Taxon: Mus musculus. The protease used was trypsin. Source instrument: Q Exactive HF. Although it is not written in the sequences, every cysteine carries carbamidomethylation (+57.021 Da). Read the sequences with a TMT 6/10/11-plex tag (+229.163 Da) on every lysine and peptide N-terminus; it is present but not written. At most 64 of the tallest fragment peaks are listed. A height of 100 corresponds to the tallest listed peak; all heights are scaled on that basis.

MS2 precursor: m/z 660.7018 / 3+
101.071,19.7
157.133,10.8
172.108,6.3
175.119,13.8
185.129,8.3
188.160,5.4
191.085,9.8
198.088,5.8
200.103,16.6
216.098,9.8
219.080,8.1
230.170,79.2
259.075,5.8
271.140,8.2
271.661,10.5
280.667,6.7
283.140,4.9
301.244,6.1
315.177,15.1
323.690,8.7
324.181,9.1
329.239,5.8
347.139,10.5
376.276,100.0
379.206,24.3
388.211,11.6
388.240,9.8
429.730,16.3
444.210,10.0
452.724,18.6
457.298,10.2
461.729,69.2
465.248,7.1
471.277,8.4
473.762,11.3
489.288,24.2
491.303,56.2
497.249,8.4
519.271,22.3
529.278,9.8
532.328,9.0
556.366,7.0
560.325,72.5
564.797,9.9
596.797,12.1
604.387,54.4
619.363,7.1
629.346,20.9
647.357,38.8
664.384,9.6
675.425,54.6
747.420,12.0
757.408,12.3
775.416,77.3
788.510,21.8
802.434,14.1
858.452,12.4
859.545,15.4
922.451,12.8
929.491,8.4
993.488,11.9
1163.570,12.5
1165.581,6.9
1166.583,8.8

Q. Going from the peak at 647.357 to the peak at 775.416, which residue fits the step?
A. They sit 128.059 apart, and that matches glutamine (Q) (residue mass 128.059).

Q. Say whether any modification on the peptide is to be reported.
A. Yes, the peptide is modified: oxidation on M7.

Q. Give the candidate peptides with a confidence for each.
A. GTTASQM(ox)AQALALDK - 99%

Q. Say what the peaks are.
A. [(101.071, "imm Q"), (157.133, "internal-AL-CO"), (172.108, "internal-AQ-CO"), (185.129, "internal-AL"), (191.085, "internal-M(ox)A-CO"), (198.088, "internal-SQ-H2O"), (200.103, "internal-AQ"), (216.098, "internal-SQ"), (219.080, "internal-M(ox)A"), (230.170, "cleaved tag"), (271.140, "internal-AQA"), (347.139, "internal-QM(ox)A"), (376.276, "y1"), (388.240, "b2"), (471.277, "b3-H2O"), (489.288, "b3"), (491.303, "y2"), (532.328, "a4"), (560.325, "b4"), (604.387, "y3"), (619.363, "a5"), (629.346, "b5-H2O"), (647.357, "b5"), (675.425, "y4"), (747.420, "a6"), (757.408, "b6-H2O"), (775.416, "b6"), (788.510, "y5"), (858.452, "b7-CH4SO"), (859.545, "y6"), (922.451, "b7"), (929.491, "b8-CH4SO"), (993.488, "b8")]

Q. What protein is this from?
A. Serpin B6 (Serpinb6, Q60854), residues 47 to 61 (not unique: other genes encoding it, 1).

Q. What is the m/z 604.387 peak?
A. Ion: y3. m/z: 604.387. Corresponds to the last 3 residues (LDK), charge 1+.

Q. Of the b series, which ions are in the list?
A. b2, b3, b4, b5, b6, b7 and b8.

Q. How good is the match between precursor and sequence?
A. By calculation the m/z is 660.6994, which means an error of +3.7 ppm.